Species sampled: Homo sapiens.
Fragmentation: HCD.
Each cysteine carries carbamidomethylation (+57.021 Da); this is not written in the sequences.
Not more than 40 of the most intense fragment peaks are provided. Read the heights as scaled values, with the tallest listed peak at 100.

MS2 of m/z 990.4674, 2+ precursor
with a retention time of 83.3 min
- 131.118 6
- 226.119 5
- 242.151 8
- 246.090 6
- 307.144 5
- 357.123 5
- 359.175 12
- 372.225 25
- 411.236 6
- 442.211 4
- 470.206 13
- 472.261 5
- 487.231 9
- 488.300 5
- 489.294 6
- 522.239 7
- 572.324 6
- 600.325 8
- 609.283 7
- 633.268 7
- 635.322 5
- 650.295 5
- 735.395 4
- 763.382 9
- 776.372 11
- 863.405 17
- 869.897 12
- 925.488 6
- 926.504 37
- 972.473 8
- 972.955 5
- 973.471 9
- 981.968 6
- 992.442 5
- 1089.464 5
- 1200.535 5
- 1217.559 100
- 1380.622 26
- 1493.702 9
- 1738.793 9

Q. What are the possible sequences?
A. LQGGMLYPQESPSRECK 99%

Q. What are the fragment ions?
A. internal PQ (226.119), b2+ (242.151), internal GGM (246.090), y2+ (307.144), internal GGML (359.175), b5-NH3+ (470.206), b5+ (487.231), a6+ (572.324), b6+ (600.325), y10++ (609.283), b7+ (763.382), y6+ (776.372), y7+ (863.405), y15++ (869.897), y8+ (992.442), y10-NH3+ (1200.535), y10+ (1217.559), y11+ (1380.622), y12+ (1493.702), y15+ (1738.793)

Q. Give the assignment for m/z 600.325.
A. At m/z 600.325: b6+, corresponding to the first 6 residues (LQGGML), charge 1+.

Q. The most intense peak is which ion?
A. The peak at m/z 1217.559 is y10+: the last 10 residues (PQESPSRECK), charge 1+.